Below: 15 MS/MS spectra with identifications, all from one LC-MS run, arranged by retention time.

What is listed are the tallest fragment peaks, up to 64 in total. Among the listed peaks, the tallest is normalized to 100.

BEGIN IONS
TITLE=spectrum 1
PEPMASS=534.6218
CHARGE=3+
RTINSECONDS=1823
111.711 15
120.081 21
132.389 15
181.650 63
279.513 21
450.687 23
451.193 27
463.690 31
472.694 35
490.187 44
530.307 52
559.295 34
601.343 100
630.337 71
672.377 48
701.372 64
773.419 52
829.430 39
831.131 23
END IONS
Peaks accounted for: 530.31 is y5+, 601.34 is y6+, 672.38 is y7+, 773.42 is y8+, 559.30 is b5+, 630.34 is b6+, 701.37 is b7+, 829.43 is b8+, 120.08 is immonium F
Assignment: RGTPFAAQTAAGNAIR
Confidence: fairly confident, 90%
Mass error: +0.1 ppm
Explained intensity: 62%
Bond coverage: 7 of 15
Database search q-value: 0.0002
From protein: Small ribosomal subunit protein uS11c (rps11, P56802)
Species: Arabidopsis thaliana

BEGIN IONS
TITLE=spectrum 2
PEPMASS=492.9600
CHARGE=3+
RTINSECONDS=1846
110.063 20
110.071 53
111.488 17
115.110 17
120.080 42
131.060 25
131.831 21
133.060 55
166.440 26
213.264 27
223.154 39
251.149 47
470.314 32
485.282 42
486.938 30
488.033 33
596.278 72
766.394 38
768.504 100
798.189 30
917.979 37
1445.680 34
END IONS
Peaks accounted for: 768.50 is y7+, 251.15 is b2+, 596.28 is b7+, 766.39 is b9+, 223.15 is a2+, 110.07 is immonium H
Assignment: HLGSGSGLGLVRPVK
Confidence: fairly confident, 90%
Mass error: +0.6 ppm
Explained intensity: 42%
Bond coverage: 4 of 14
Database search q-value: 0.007

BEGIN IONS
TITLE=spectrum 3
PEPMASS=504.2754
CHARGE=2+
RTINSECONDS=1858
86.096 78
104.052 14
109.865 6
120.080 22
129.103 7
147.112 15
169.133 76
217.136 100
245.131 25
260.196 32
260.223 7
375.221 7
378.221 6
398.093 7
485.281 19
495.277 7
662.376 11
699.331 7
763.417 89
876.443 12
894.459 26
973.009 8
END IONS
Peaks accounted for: 147.11 is y1+, 260.20 is y2+, 375.22 is y3+, 662.38 is y6+, 763.42 is y7+, 894.46 is y8+, 245.13 is b2+, 129.10 is y1-H2O+, 876.44 is y8-H2O+, 217.14 is a2+, 86.10 is immonium L/I, 104.05 is immonium M
Assignment: IMTSTVDIK
Confidence: confident, 99%
Mass error: -0.6 ppm
Explained intensity: 72%
Bond coverage: 6 of 8
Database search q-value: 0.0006

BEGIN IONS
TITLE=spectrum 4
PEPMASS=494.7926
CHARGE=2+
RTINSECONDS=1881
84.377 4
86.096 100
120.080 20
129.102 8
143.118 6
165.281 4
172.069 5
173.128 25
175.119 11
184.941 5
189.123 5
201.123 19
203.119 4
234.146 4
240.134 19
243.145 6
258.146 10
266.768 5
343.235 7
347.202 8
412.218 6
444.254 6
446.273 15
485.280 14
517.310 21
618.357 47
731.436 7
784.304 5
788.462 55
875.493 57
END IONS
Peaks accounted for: 175.12 is y1+, 347.20 is y3+, 446.27 is y4+, 517.31 is y5+, 618.36 is y6+, 731.44 is y7+, 788.46 is y8+, 875.49 is y9+, 201.12 is b2+, 258.15 is b3+, 240.13 is b3-H2O+, 173.13 is a2+, 86.10 is immonium L/I
Assignment: ISGLTAVATR
Confidence: confident, 99%
Mass error: -0.7 ppm
Explained intensity: 77%
Bond coverage: 8 of 9
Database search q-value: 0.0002

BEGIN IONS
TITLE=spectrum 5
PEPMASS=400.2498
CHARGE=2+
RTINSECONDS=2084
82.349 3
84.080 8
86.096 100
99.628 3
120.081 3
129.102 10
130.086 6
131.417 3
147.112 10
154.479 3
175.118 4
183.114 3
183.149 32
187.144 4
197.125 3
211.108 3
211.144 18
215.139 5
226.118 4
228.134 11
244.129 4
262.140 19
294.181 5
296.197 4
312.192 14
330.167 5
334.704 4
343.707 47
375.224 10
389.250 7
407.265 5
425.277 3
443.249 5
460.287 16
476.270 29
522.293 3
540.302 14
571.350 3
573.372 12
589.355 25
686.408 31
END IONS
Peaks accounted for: 147.11 is y1+, 262.14 is y2+, 375.22 is y3+, 476.27 is y4+, 589.36 is y5+, 686.41 is y6+, 343.71 is y6++, 211.14 is b2+, 425.28 is b4+, 129.10 is y1-H2O+, 130.09 is y1-NH3+, 244.13 is y2-H2O+, 571.35 is y5-H2O+, 334.70 is y6-H2O++, 407.27 is b4-H2O+, 183.15 is a2+, 187.14 is int LT-CO, 215.14 is int LT, 294.18 is int PLT-H2O, 312.19 is int PLT, 330.17 is int TLD, 443.25 is int LTLD, 540.30 is int PLTLD, 84.08 is immonium K-NH3, 86.10 is immonium L/I
Assignment: IPLTLDK
Confidence: confident, 99%
Mass error: -0.1 ppm
Explained intensity: 83%
Bond coverage: 6 of 6
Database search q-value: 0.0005

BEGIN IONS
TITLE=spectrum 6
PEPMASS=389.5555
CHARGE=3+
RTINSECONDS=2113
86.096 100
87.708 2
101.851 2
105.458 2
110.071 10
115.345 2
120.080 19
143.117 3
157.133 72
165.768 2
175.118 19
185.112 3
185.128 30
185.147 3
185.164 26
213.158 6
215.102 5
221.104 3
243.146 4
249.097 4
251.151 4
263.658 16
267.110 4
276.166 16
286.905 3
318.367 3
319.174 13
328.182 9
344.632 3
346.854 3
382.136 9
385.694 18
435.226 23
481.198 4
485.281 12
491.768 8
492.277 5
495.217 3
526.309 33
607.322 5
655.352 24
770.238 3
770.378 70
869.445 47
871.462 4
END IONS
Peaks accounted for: 175.12 is y1+, 276.17 is y2+, 526.31 is y4+, 263.66 is y4++, 655.35 is y5+, 328.18 is y5++, 770.38 is y6+, 385.69 is y6++, 869.45 is y7+, 435.23 is y7++, 491.77 is y8++, 185.13 is b2+, 319.17 is y5-H2O++, 157.13 is a2+, 185.16 is int IV-CO, 213.16 is int IV, 215.10 is int VD, 249.10 is int EH-H2O, 251.15 is int HL, 267.11 is int EH, 382.14 is int DEH, 495.22 is int DEHL, 86.10 is immonium L/I, 110.07 is immonium H
Assignment: LAIVDEHLTR
Confidence: confident, 99%
Mass error: -0.7 ppm
Explained intensity: 86%
Bond coverage: 7 of 9
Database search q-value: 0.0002

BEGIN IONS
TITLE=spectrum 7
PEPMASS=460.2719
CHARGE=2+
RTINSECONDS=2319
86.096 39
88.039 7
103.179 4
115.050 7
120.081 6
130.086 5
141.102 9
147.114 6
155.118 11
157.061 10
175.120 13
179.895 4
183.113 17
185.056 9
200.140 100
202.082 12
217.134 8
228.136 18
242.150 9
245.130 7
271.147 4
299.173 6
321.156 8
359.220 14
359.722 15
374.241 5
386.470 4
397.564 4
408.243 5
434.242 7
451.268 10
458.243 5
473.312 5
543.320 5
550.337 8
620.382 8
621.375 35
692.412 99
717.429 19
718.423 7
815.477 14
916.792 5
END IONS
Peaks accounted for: 175.12 is y1+, 451.27 is y3+, 550.34 is y4+, 621.38 is y5+, 692.41 is y6+, 228.14 is b2+, 299.17 is b3+, 321.16 is y2-NH3+, 434.24 is y3-NH3+, 200.14 is a2+, 242.15 is int AAV, 86.10 is immonium L/I
Assignment: NIAAVIYR
Confidence: confident, 99%
Mass error: +0.6 ppm
Explained intensity: 60%
Bond coverage: 5 of 7
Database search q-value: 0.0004

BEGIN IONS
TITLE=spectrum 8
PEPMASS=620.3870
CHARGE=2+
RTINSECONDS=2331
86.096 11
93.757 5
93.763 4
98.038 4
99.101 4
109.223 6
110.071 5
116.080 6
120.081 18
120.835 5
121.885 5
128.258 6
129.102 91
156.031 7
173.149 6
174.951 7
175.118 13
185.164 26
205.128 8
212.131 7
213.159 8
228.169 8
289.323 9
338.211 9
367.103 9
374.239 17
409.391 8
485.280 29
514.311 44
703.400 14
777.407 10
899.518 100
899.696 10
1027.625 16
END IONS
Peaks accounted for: 374.24 is y4+, 703.40 is y7+, 899.52 is y9+, 514.31 is y10++, 213.16 is b2+, 129.10 is y1-H2O+, 185.16 is a2+, 228.17 is int VK, 86.10 is immonium L/I
Assignment: LVKPVSLELGGK
Confidence: fairly confident, 90%
Mass error: -0.3 ppm
Explained intensity: 60%
Bond coverage: 4 of 11
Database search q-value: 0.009
From protein: Aminoaldehyde dehydrogenase ALDH10A9, peroxisomal (ALDH10A9, Q9STS1)
Species: Arabidopsis thaliana

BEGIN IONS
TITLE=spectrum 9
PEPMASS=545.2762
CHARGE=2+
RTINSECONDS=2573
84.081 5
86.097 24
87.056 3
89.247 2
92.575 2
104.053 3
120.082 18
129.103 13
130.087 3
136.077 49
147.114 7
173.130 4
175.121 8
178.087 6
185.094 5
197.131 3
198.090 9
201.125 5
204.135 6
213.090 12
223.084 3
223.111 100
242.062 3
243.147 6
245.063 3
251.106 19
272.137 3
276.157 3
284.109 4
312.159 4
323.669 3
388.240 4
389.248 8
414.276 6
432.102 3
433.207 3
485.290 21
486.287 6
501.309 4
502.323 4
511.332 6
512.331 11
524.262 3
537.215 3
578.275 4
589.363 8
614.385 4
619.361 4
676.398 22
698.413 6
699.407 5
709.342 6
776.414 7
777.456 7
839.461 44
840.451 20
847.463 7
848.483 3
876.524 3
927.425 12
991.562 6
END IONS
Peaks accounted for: 147.11 is y1+, 276.16 is y2+, 389.25 is y3+, 589.36 is y5+, 676.40 is y6+, 839.46 is y7+, 251.11 is b2+, 129.10 is y1-H2O+, 130.09 is y1-NH3+, 223.11 is a2+, 173.13 is int SL-CO, 201.13 is int SL, 84.08 is immonium K-NH3, 86.10 is immonium L/I, 136.08 is immonium Y
Assignment: SYYSSLLEK
Confidence: confident, 99%
Mass error: -1.0 ppm
Explained intensity: 53%
Bond coverage: 6 of 8
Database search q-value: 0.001

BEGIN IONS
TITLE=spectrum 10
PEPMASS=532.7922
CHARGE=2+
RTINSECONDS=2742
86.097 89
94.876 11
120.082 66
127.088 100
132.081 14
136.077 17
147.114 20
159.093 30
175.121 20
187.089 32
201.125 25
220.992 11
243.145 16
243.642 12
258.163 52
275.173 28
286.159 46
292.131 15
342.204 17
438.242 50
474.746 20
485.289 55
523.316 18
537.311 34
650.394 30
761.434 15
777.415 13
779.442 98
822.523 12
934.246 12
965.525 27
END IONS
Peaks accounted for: 147.11 is y1+, 275.17 is y2+, 438.24 is y3+, 537.31 is y4+, 650.39 is y5+, 779.44 is y6+, 965.53 is y7+, 286.16 is b2+, 761.43 is y6-H2O+, 474.75 is y7-NH3++, 258.16 is a2+, 292.13 is int YQ, 342.20 is int EIV, 86.10 is immonium L/I, 136.08 is immonium Y, 159.09 is immonium W
Assignment: VWEIVYQK
Confidence: confident, 99%
Mass error: -0.4 ppm
Explained intensity: 58%
Bond coverage: 7 of 7
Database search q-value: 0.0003

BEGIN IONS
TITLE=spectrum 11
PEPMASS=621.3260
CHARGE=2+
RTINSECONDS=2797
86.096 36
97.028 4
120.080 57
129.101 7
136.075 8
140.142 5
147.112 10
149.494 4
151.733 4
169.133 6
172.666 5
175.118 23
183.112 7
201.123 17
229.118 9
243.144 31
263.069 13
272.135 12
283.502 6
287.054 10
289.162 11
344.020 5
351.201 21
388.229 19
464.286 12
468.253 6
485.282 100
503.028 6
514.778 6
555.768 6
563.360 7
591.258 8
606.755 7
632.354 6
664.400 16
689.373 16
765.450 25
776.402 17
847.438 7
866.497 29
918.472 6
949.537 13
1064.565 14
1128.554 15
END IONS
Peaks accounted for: 147.11 is y1+, 351.20 is y3+, 464.29 is y4+, 563.36 is y5+, 664.40 is y6+, 765.45 is y7+, 866.50 is y8+, 1128.55 is y10+, 229.12 is b2+, 129.10 is y1-H2O+, 949.54 is y9-CH4SO+, 1064.57 is y10-CH4SO+, 201.12 is a2+, 86.10 is immonium L/I, 120.08 is immonium F
Assignment: IDM(ox)TTTVLGFK
Confidence: confident, 99%
Mass error: +0.1 ppm
Explained intensity: 44%
Bond coverage: 9 of 10
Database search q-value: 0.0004

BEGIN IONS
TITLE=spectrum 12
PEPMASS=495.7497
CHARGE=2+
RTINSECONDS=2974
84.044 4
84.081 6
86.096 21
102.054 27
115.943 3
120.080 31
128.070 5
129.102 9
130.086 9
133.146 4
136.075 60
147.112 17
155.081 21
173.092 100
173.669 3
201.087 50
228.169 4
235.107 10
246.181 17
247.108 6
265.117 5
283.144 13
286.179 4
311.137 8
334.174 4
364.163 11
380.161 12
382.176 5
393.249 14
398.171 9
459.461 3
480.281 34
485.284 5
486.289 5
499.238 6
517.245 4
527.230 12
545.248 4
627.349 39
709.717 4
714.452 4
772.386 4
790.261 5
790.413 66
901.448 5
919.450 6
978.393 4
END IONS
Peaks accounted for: 147.11 is y1+, 246.18 is y2+, 393.25 is y3+, 480.28 is y4+, 627.35 is y5+, 790.41 is y6+, 919.45 is y7+, 201.09 is b2+, 129.10 is y1-H2O+, 130.09 is y1-NH3+, 228.17 is y2-H2O+, 901.45 is y7-H2O+, 173.09 is a2+, 235.11 is int FS, 283.14 is int YF-CO, 311.14 is int YF, 334.17 is int SFV, 364.16 is int FSF-H2O, 380.16 is int YFS-H2O, 382.18 is int FSF, 398.17 is int YFS, 84.04 is immonium E-H2O, 84.08 is immonium K-NH3, 102.05 is immonium E, 120.08 is immonium F, 136.08 is immonium Y
Assignment: AEYFSFVK
Confidence: confident, 99%
Mass error: -1.0 ppm
Explained intensity: 82%
Bond coverage: 7 of 7
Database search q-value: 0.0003

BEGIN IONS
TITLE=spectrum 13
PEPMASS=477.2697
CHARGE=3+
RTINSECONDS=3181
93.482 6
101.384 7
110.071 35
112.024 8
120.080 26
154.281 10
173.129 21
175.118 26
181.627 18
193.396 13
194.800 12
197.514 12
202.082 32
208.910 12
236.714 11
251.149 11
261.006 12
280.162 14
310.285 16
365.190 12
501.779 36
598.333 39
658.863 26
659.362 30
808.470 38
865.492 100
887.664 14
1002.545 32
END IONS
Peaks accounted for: 175.12 is y1+, 598.33 is y4+, 808.47 is y6+, 865.49 is y7+, 1002.55 is y8+, 501.78 is y8++, 658.86 is y11++, 173.13 is a2+, 202.08 is int SN, 251.15 is int IH, 365.19 is int NIH, 110.07 is immonium H, 120.08 is immonium F, 659.36 is y11++ iso1
Assignment: LSNIHGPIFYLR
Confidence: confident, 99%
Mass error: -0.3 ppm
Explained intensity: 74%
Bond coverage: 6 of 11
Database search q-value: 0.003

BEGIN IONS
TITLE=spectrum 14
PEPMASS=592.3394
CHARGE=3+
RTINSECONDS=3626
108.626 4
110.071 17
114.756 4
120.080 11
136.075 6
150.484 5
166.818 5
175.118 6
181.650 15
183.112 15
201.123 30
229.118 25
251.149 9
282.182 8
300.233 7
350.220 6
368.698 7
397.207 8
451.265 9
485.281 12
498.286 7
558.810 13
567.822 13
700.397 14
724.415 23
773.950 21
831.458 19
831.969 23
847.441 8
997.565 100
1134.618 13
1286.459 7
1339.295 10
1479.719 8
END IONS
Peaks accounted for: 175.12 is y1+, 700.40 is y6+, 997.57 is y9+, 1134.62 is y10+, 724.42 is y13++, 773.95 is y14++, 831.46 is y15++, 229.12 is b2+, 558.81 is y10-H2O++, 201.12 is a2+, 251.15 is int LH, 350.22 is int VLH, 451.27 is int TVLH, 110.07 is immonium H
Assignment: LDVTVLHPLSPEVISR
Confidence: fairly confident, 90%
Mass error: -1.4 ppm
Explained intensity: 63%
Bond coverage: 7 of 15
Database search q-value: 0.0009

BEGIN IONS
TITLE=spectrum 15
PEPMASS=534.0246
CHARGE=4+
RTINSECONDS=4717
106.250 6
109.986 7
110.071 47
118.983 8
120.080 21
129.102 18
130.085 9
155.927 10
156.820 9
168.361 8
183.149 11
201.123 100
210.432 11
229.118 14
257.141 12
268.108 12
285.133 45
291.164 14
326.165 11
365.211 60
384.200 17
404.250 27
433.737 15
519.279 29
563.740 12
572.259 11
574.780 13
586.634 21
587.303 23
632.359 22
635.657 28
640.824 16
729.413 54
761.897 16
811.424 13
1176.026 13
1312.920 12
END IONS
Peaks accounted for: 291.16 is y3+, 404.25 is y4+, 519.28 is y5+, 632.36 is y6+, 729.41 is y7+, 365.21 is y7++, 433.74 is y8++, 586.63 is y15+++, 635.66 is y16+++, 229.12 is b2+, 129.10 is y1-H2O+, 130.09 is y1-NH3+, 201.12 is a2+, 257.14 is int FH-CO, 285.13 is int FH, 384.20 is int FHV, 110.07 is immonium H, 120.08 is immonium F
Assignment: DLFHVLEHEFHPLDLGSK
Confidence: fairly confident, 90%
Mass error: +0.1 ppm
Explained intensity: 71%
Bond coverage: 8 of 17
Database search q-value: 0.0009

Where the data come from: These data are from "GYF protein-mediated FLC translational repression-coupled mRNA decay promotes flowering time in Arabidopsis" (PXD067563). Material from Arabidopsis thaliana was analysed. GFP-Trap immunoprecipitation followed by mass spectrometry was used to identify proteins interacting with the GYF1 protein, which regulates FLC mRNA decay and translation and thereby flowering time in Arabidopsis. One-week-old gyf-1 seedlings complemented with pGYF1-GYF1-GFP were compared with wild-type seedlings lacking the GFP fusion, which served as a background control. Seedling protein extract pulled down with GFP-Trap agarose, on-bead trypsin digestion, C18 ZipTip desalting, LC-MS/MS on Orbitrap Eclipse. Recorded for this sample: material: seedlings; time: 1 week old; genotype: wild type; treatment: GFP-Trap pull-down; extract: GFP-Trap immunoprecipitate, on-bead digest. The protease used was trypsin. The instrument was Orbitrap Eclipse, and the fragmentation method was HCD.